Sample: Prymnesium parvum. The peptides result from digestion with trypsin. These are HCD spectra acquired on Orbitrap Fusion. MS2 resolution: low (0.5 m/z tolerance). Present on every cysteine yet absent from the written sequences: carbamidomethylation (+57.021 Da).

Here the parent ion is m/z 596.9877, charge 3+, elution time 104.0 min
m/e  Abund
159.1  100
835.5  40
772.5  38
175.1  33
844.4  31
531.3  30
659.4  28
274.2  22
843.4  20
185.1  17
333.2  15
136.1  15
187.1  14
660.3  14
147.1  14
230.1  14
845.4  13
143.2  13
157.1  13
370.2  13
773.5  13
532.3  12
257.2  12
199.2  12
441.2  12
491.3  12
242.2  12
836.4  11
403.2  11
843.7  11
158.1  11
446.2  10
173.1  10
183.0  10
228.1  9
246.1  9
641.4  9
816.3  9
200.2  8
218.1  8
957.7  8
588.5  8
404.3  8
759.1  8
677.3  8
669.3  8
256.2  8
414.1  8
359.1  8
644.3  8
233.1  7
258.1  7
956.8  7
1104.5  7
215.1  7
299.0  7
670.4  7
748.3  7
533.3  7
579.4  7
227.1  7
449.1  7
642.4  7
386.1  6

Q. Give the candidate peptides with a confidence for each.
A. AGTSAALNFLALQQEVR [almost certain]

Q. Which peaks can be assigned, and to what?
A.
- y1-H2O, 157.1
- b4^2+, 159.1
- y1, 175.1
- b3, 230.1
- y2-H2O, 256.2
- y2-NH3, 257.2
- y2, 274.2
- b5-H2O, 370.2
- y3, 403.2
- b6-H2O, 441.2
- y4, 531.3
- y4 13C, 532.3
- y5-H2O, 641.4
- y5, 659.4
- y5 13C, 660.3
- b8-NH3, 669.3
- y6, 772.5
- y6 13C, 773.5
- y7, 843.4

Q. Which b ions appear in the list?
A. b3 and b4.

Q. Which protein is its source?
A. UDP-glucose:glycoprotein glucosyltransferase (AB1Y20_009863, A0AB34K764), residues 612 to 628.